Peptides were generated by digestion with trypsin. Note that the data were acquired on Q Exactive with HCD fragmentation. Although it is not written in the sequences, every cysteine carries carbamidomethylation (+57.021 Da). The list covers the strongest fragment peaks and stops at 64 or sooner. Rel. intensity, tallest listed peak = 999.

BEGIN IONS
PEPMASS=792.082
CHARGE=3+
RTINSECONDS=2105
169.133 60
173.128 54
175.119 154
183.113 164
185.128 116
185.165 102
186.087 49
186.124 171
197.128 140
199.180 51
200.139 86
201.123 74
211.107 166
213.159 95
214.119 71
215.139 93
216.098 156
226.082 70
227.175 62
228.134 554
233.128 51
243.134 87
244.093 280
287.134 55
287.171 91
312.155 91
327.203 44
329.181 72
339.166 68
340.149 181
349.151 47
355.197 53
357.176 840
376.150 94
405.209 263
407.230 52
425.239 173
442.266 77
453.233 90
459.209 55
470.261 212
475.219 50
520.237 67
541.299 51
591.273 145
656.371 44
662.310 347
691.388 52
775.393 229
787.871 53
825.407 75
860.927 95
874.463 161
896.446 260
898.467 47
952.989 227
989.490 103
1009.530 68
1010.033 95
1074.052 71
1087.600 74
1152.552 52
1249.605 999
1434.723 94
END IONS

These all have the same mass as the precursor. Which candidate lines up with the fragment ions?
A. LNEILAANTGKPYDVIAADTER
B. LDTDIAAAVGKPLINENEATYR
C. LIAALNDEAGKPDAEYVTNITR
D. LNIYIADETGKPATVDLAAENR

A
Totals of matched b and y ions: 20 for A, 1 for B, 2 for C and 3 for D.

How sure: very strong
Matched peaks: {"y1": 175.119, "y3": 405.209, "y4": 520.237, "y5": 591.273, "y6": 662.310, "y7": 775.393, "y8": 874.463, "y9": 989.490, "y10": 1152.552, "y11": 1249.605, "y13": 1434.723, "y15^2": 825.407, "y16^2": 860.927, "y17^2": 896.446, "y18^2": 952.989, "y19^2": 1009.530, "y20^2": 1074.052, "b2": 228.134, "b3": 357.176, "b4": 470.261, "y2-17": 287.134, "b2-17": 211.107, "b3-18": 339.166, "b3-17": 340.149, "b4-17": 453.233, "a2": 200.139, "a3": 329.181, "a4": 442.266, "int. LA": 185.128, "int. VI-28": 185.165, "int. AN": 186.087, "int. GK": 186.124, "int. IL-28": 199.180, "int. VI": 213.159, "int. EI-28": 215.139, "int. NT": 216.098, "int. NE-18": 226.082, "int. IL": 227.175, "int. EI": 243.134, "int. NE": 244.093, "int. TGK": 287.171, "int. PYD": 376.150, "int. PYDV": 475.219, "y19^2 iso1": 1010.033}